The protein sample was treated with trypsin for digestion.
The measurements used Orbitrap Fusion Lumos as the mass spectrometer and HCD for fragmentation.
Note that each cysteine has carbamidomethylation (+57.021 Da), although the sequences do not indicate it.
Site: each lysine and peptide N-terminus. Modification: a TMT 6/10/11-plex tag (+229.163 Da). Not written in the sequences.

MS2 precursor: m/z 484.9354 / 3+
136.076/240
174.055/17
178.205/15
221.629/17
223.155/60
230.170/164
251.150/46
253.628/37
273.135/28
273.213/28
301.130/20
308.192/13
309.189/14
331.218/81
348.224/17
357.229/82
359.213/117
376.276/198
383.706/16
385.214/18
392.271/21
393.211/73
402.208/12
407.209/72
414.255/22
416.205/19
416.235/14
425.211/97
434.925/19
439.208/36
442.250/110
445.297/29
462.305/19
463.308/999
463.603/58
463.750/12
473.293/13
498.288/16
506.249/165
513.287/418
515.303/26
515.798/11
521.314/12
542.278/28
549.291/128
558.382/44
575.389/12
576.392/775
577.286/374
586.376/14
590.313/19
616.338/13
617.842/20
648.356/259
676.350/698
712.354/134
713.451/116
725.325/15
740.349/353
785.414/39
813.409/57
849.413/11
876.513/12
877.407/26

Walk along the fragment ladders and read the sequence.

The precursor is at m/z 484.9354, its charge is 3+, and its neutral mass is 1451.784 Da.

From a start of water plus a proton (19.018), the y ions read from the C-terminal end:
y1 376.276: +357.258 = K(+229.16)
y2 463.308: +87.032 = S
y3 576.392: +113.084 = L/I
y4 713.451: +137.059 = H
y5 876.513: +163.062 = Y
Interval from the last y ion to the full peptide (MH+): 576.28 = a stretch of undetermined residues

The b-ion series, read from the N-terminus, with a start of 1.007 (one proton):
b1 359.213: +358.206 = E with the terminal +229.16
b2 506.249: +147.036 = M(+15.99)
b3 577.286: +71.037 = A
b4 740.349: +163.063 = Y
b5 877.407: +137.058 = H
(MH+ - H2O) less the final b ion: 557.37 = a stretch of undetermined residues

The peptide in the match is EM[+15.9949]AYHLSK, at 1451.785 Da by calculation. The mass differences alone cannot distinguish L from I.

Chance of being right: 99%
Assignments: 136.076 = immonium Y; 223.155 = y2-H2O++; 230.170 = intact tag; 251.150 = internal HL; 273.135 = internal YH-CO; 301.130 = internal YH; 331.218 = a1; 348.224 = y4-H2O++; 357.229 = y4++; 359.213 = b1; 376.276 = y1; 439.208 = b5++; 442.250 = b2-CH4SO; 445.297 = y2-H2O; 463.308 = y2; 463.603 = prec-CH4SO+++; 506.249 = b2; 513.287 = b3-CH4SO; 549.291 = a3; 558.382 = y3-H2O; 576.392 = y3; 577.286 = b3; 676.350 = b4-CH4SO; 712.354 = a4; 713.451 = y4; 740.349 = b4; 813.409 = b5-CH4SO; 849.413 = a5; 876.513 = y5; 877.407 = b5